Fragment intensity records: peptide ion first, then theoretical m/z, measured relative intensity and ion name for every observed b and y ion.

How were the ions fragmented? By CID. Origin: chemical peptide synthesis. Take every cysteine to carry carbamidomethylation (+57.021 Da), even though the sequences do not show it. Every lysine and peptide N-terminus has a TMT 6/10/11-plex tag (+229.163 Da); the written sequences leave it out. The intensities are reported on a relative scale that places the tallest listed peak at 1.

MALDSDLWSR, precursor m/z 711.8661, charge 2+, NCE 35
1248.613[0.040] b9
1161.581[0.050] b8
1062.521[0.170] y9
991.484[0.090] y8
975.502[0.210] b7
878.400[0.090] y7
862.418[0.870] b6
763.373[0.630] y6
747.391[0.030] b5
676.341[0.020] y5
660.359[0.770] b4
561.314[1.000] y4
545.332[0.090] b3
448.230[0.030] y3
432.248[0.130] b2
361.211[0.120] b1
262.151[0.010] y2

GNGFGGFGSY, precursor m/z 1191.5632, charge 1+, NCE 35
1010.489[1.000] b9
923.457[0.660] b8
905.379[0.060] y9
866.436[0.920] b7
791.336[0.020] y8
734.314[0.010] y7
719.367[0.580] b6
662.346[0.380] b5
605.324[0.510] b4
587.246[0.020] y6
458.256[0.180] b3
401.235[0.160] b2

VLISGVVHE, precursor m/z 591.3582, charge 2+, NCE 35
897.597[1.000] b7
853.478[0.030] y8
798.529[0.400] b6
740.394[0.010] y7
699.460[0.080] b5
642.439[0.030] b4
627.310[0.020] y6
555.407[0.070] b3
540.278[0.020] y5
517.832[0.830] b8^2
483.256[0.020] y4
442.323[0.040] b2
384.188[0.100] y3
329.239[0.030] b1
285.119[0.360] y2

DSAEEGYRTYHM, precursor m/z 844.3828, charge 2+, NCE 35
1401.648[0.070] b10
1343.568[0.280] y11
1256.536[0.080] y10
1238.585[0.020] b9
1185.499[0.080] y9
1137.537[0.080] b8
1056.457[0.230] y8
981.436[0.070] b7
927.414[0.420] y7
870.393[0.030] y6
818.373[0.080] b6
769.857[1.000] b11^2
761.352[0.530] b5
707.329[0.060] y5
701.328[0.150] b10^2
672.288[0.070] y11^2
632.309[0.310] b4
628.772[0.040] y10^2
619.796[0.060] b9^2
593.253[0.010] y9^2
569.272[0.070] b8^2
551.228[0.040] y4
528.732[0.010] y8^2
503.266[0.090] b3
450.181[0.030] y3
432.229[0.060] b2
345.197[0.210] b1
287.117[0.050] y2

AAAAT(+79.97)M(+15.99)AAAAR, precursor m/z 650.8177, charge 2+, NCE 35
1126.516[0.160] b10
1055.479[0.100] b9
1000.428[0.130] y10
984.442[0.310] b8
929.391[0.150] y9
913.405[0.130] b7
858.354[0.070] y8
842.368[0.040] b6
787.317[0.060] y7
695.333[0.060] b5
606.303[1.000] y6
514.319[0.210] b4
459.267[0.290] y5
443.282[0.240] b3
429.681[0.020] y8^2
388.230[0.210] y4
372.244[0.260] b2
317.193[0.210] y3
303.655[0.080] y6^2
301.207[0.180] b1
246.156[0.110] y2
230.137[0.120] y5^2